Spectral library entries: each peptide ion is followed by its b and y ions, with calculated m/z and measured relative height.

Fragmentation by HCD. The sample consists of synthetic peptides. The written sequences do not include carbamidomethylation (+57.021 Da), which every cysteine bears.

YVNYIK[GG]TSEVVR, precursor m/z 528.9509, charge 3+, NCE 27
{175.119, 13} "y(1)"
{263.139, 48} "b(2)"
{274.187, 12} "y(2)"
{295.169, 2} "y(5)²⁺"
{345.693, 4} "y(6)²⁺"
{373.256, 24} "y(3)"
{377.182, 33} "b(3)"
{448.237, 3} "b(6)²⁺"
{466.762, 45} "y(7)²⁺"
{502.298, 33} "y(4)"
{523.304, 50} "y(8)²⁺"
{540.245, 22} "b(4)"
{589.330, 67} "y(5)"
{604.835, 46} "y(9)²⁺"
{653.329, 30} "b(5)"
{661.857, 68} "y(10)²⁺"
{690.378, 100} "y(6)"
{711.391, 13} "y(11)²⁺"
{895.467, 2} "b(6)"
{932.516, 44} "y(7)"
{996.515, 1} "b(7)"
{1045.600, 17} "y(8)"
{1208.663, 1} "y(9)"

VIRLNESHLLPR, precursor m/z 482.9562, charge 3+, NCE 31
{175.119, 10} "y(1)"
{213.160, 29} "b(2)"
{272.172, 22} "y(2)"
{298.698, 2} "b(5)²⁺"
{318.203, 33} "y(5)²⁺"
{361.719, 28} "y(6)²⁺"
{363.219, 5} "b(6)²⁺"
{369.261, 3} "b(3)"
{385.256, 53} "y(3)"
{406.735, 3} "b(7)²⁺"
{426.240, 2} "y(7)²⁺"
{475.264, 40} "b(8)²⁺"
{482.345, 1} "b(4)"
{498.340, 100} "y(4)"
{531.806, 12} "b(9)²⁺"
{539.804, 3} "y(9)²⁺"
{588.348, 4} "b(10)²⁺"
{596.388, 9} "b(5)"
{617.854, 8} "y(10)²⁺"
{635.399, 20} "y(5)"
{674.396, 9} "y(11)²⁺"
{722.431, 5} "y(6)"
{725.430, 33} "b(6)"
{812.462, 44} "b(7)"
{949.521, 4} "b(8)"

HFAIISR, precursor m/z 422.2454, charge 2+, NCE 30
{175.119, 12} "y(1)"
{262.151, 4} "y(2)"
{285.135, 41} "b(2)"
{356.172, 5} "b(3)"
{375.235, 7} "y(3)"
{469.256, 4} "b(4)"
{488.319, 14} "y(4)"
{559.356, 100} "y(5)"
{582.340, 2} "b(5)"
{706.425, 94} "y(6)"

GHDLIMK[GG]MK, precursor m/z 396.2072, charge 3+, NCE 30
{147.113, 18} "y(1)"
{195.088, 32} "b(2)"
{278.153, 34} "y(2)"
{310.115, 97} "b(3)"
{423.199, 100} "b(4)"
{455.234, 1} "b(7)²⁺"
{520.291, 59} "y(3)"
{536.283, 35} "b(5)"
{565.296, 4} "y(8)²⁺"
{651.332, 35} "y(4)"
{667.323, 6} "b(6)"

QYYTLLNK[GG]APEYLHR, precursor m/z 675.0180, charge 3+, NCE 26
{175.119, 6} "y(1)"
{292.129, 8} "b(2)"
{312.178, 5} "y(2)"
{407.714, 36} "y(6)²⁺"
{425.262, 5} "y(3)"
{443.233, 8} "y(7)²⁺"
{455.193, 4} "b(3)"
{564.301, 9} "y(8)²⁺"
{588.325, 9} "y(4)"
{605.317, 2} "b(9)²⁺"
{621.323, 21} "y(9)²⁺"
{677.865, 29} "y(10)²⁺"
{717.368, 5} "y(5)"
{718.364, 2} "b(11)²⁺"
{734.407, 20} "y(11)²⁺"
{782.408, 2} "b(6)"
{784.931, 26} "y(12)²⁺"
{814.421, 100} "y(6)"
{866.462, 32} "y(13)²⁺"
{885.458, 21} "y(7)"
{896.451, 5} "b(7)"
{947.994, 4} "y(14)²⁺"
{1127.596, 4} "y(8)"
{1241.639, 2} "y(9)"

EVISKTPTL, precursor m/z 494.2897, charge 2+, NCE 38
{132.102, 21} "y(1)"
{229.118, 29} "b(2)"
{233.150, 25} "y(2)"
{330.202, 100} "y(3)"
{431.250, 31} "y(4)"
{559.345, 9} "y(5)"
{646.377, 29} "y(6)"
{658.377, 2} "b(6)"
{759.461, 7} "y(7)"

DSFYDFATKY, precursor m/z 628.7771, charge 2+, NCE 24
{182.081, 56} "y(1)"
{203.066, 45} "b(2)"
{310.176, 48} "y(2)"
{350.135, 41} "b(3)"
{411.224, 28} "y(3)"
{454.213, 4} "y(7)²⁺"
{482.261, 25} "y(4)"
{513.198, 11} "b(4)"
{527.748, 55} "y(8)²⁺"
{538.240, 3} "b(9)²⁺"
{571.264, 3} "y(9)²⁺"
{628.225, 10} "b(5)"
{629.329, 32} "y(5)"
{744.356, 75} "y(6)"
{775.293, 7} "b(6)"
{846.330, 11} "b(7)"
{907.420, 100} "y(7)"
{947.378, 18} "b(8)"
{1054.488, 39} "y(8)"
{1075.473, 4} "b(9)"

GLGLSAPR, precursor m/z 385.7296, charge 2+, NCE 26
{171.113, 22} "b(2)"
{175.119, 1} "y(1)"
{228.134, 19} "b(3)"
{272.172, 5} "y(2)"
{341.218, 3} "b(4)"
{343.209, 9} "y(3)"
{357.219, 2} "y(7)²⁺"
{428.250, 1} "b(5)"
{430.241, 69} "y(4)"
{543.325, 10} "y(5)"
{600.346, 100} "y(6)"